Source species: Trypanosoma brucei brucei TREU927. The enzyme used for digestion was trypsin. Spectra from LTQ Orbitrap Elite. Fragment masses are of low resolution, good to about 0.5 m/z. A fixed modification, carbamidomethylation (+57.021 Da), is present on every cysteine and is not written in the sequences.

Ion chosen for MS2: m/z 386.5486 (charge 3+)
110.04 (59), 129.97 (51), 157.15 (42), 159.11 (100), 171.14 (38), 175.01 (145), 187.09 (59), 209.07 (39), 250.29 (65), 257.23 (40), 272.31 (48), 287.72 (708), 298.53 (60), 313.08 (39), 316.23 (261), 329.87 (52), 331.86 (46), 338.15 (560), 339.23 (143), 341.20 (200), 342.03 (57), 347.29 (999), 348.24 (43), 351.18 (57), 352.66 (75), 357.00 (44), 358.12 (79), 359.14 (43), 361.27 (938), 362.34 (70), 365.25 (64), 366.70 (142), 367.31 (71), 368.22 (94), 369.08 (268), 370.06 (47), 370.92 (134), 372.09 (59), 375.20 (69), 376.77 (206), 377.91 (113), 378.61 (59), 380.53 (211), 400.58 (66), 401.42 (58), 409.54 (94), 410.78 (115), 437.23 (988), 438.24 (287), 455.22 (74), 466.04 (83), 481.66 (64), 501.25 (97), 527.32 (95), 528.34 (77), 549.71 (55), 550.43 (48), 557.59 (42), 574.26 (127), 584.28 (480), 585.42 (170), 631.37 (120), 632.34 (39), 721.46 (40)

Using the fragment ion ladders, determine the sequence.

Precursor at m/z 386.5486 and 3+, hence neutral mass 1156.624 Da.

Reading from the C-terminal end, the y series starts at water plus a proton (19.018):
y1 175.01: +155.99 = R
y2 338.15: +163.14 = Y
y3 437.23: +99.08 = V
y4 574.26: +137.03 = H
y5 631.37: +57.11 = G
MH+ - last y ion: 526.26 = a stretch of undetermined residues

b ladder from the N-terminus, baseline proton = 1.007:
b 341.20: +340.19 = a stretch of undetermined residues
b 527.32: +186.12 = W
b 584.28: +56.96 = G
b 721.46: +137.18 = H
MH+ - H2O - last b ion: 418.16 = a stretch of undetermined residues

Together the steps give [340.19 Da]WGHVYR, with each open stretch written as its mass.

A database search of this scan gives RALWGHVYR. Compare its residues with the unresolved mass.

RAL weighs 340.222, for the gap of 340.19.
Calculated mass 1156.625 Da; observed 1156.624 Da.

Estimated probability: 99%
Fragment annotation: 437.23 [y3] | 361.27 [b6++] | 287.72 [y4++] | 338.15 [y2] | 584.28 [b5] | 438.24 [y3 iso1] | 316.23 [y5++] | 380.53 [p-H2O+++] | 341.20 [b3] | 585.42 [b5 iso1] | 175.01 [y1] | 574.26 [y4] | 631.37 [y5] | 410.78 [b7++] | 159.11 [imm(W)] | 501.25 [y8++] | 527.32 [b4] | 409.54 [y6++] | 466.04 [y7++] | 110.04 [imm(H)] | 721.46 [b6] | 632.34 [y5 iso1]